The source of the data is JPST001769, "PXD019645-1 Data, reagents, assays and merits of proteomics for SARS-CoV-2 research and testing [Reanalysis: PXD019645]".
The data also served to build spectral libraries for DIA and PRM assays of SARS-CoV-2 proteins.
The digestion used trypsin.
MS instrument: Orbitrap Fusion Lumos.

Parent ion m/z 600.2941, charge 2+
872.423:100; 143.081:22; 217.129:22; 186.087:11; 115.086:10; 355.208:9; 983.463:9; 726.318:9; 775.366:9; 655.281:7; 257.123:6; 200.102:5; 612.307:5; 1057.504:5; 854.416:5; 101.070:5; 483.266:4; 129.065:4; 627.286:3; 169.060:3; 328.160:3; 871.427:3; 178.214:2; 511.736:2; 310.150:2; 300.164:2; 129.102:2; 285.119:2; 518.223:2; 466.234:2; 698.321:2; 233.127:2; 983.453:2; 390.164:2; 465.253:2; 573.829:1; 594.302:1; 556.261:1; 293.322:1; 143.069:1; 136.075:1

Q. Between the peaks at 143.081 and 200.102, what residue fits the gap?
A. The gap amounts to 57.021; the matching residue is glycine (G) at residue mass 57.021.

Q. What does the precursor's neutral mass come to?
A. 1198.574 Da = 2 × (m/z − 1.00728).

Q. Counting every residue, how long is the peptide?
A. Peptide length = 11 residues.

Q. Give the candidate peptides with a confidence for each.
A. AAGQPYEQHAK, 0.99

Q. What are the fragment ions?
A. 101.070 -> imm Q | 115.086 -> a2 | 129.065 -> internal AG | 129.102 -> y1-H2O | 136.075 -> imm Y | 143.081 -> b2 | 186.087 -> internal GQ | 200.102 -> b3 | 257.123 -> internal AGQ | 300.164 -> a4 | 310.150 -> b4-H2O | 328.160 -> b4 | 355.208 -> y3 | 390.164 -> internal PYE | 465.253 -> y4-H2O | 483.266 -> y4 | 518.223 -> internal QPYE | 556.261 -> y10-NH3^2+ | 594.302 -> y5-H2O | 612.307 -> y5 | 655.281 -> internal PYEQH | 726.318 -> internal PYEQHA | 775.366 -> y6 | 854.416 -> y7-H2O | 872.423 -> y7 | 983.453 -> y8-NH3 | 1057.504 -> y9

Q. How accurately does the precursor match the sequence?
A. The calculated value is m/z 600.2938, and the resulting error is +0.5 ppm.

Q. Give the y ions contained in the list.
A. y3, y4, y5, y6, y7 and y9.

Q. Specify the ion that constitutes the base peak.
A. You are looking at y7 at m/z 872.423, which corresponds to the last 7 residues (PYEQHAK), charge 1+.

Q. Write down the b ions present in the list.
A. b2, b3 and b4.